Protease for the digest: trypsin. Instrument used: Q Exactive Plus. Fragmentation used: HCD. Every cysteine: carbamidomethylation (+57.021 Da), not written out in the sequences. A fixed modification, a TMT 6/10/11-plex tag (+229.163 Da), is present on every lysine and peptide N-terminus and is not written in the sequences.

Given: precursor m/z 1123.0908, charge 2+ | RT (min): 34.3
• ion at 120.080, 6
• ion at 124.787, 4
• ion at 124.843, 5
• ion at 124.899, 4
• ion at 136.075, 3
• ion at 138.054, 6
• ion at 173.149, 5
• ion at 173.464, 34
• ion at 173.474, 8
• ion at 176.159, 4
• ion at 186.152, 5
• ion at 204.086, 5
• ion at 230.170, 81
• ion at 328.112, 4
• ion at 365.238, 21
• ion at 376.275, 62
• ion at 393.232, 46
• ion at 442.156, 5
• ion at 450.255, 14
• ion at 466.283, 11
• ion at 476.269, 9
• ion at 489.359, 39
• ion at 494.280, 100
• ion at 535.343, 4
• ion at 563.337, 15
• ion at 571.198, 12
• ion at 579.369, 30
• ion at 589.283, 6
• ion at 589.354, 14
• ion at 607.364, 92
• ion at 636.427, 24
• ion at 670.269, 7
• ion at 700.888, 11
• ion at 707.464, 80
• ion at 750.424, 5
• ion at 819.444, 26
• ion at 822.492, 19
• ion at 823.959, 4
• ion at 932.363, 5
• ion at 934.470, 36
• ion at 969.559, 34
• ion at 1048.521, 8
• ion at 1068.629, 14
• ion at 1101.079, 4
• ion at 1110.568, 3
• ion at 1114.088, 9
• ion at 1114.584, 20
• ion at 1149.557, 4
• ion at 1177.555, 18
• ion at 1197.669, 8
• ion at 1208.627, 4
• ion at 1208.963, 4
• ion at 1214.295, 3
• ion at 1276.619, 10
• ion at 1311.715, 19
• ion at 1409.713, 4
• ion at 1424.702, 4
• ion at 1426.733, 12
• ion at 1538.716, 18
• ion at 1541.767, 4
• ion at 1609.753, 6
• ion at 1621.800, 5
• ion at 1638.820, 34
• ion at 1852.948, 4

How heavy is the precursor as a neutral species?
First m/z − 1.00728, then × 2: 2244.167 Da.

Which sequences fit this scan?
YTLPDDNEVFDAFLK (prob. 99%)

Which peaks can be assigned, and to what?
494.280,b2+
607.364,b3+
230.170,cleaved tag
707.464,y4+
376.275,y1+
393.232,b1+
489.359,y2+
934.470,b6+
1638.820,y12+
969.559,y6+
579.369,a3+
819.444,b5+
636.427,y3+
365.238,a1+
1114.584,precursor-NH3++
822.492,y5+
1311.715,y9+
1177.555,b8+
1538.716,b11+
589.354,b3-H2O+
1068.629,y7+
571.198,int PDDNE
1426.733,y10+
466.283,a2+
1276.619,b9+
476.269,b2-H2O+
1114.088,precursor-H2O++
1048.521,b7+
1197.669,y8+
670.269,int PDDNEV
1609.753,b12+
120.080,immonium F
442.156,int PDDN
1621.800,y12-NH3+
1149.557,a8+
1852.948,y14+
1541.767,y11+
328.112,int PDD
1409.713,y10-NH3+
136.075,immonium Y